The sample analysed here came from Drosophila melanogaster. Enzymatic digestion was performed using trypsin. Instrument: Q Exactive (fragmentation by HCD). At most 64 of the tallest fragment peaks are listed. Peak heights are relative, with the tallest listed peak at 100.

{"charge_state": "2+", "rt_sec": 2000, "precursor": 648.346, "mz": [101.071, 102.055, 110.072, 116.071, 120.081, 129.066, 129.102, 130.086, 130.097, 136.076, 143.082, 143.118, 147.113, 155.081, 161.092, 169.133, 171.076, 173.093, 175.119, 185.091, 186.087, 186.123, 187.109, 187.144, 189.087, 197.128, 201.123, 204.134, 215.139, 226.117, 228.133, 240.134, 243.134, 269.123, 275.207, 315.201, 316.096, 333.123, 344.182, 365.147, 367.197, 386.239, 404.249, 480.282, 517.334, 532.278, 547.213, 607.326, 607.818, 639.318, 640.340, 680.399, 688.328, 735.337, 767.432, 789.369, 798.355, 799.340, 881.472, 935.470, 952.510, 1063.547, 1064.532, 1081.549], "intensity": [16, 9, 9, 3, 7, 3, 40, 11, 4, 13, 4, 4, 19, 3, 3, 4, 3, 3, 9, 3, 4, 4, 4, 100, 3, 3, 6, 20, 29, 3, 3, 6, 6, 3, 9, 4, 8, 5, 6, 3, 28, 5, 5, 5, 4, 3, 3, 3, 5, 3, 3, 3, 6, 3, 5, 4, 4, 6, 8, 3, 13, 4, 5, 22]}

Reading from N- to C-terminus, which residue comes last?
Lysine, symbol K.

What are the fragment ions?
147.113 (y1 +K) | 275.207 (y2 +K) | 404.249 (y3 +E) | 517.334 (y4 +L) | 680.399 (y5 +Y) | 767.432 (y6 +S) | 881.472 (y7 +N) | 952.510 (y8 +A) | 1081.549 (y9 +E) | 215.139 (b2 +TL) | 344.182 (b3 +E) | 129.102 (y1-18) | 130.086 (y1-17) | 386.239 (y3-18) | 1063.547 (y9-18) | 1064.532 (y9-17) | 532.278 (y9-18^2+) | 197.128 (b2-18) | 187.144 (a2) | 186.087 (internal AN) | 243.134 (internal LE) | 365.147 (internal NSY) | 102.055 (Imm-E) | 136.076 (Imm-Y)

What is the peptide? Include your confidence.
TLEANSYLEKK (0.99)

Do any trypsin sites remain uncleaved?
It contains 1, located after K10.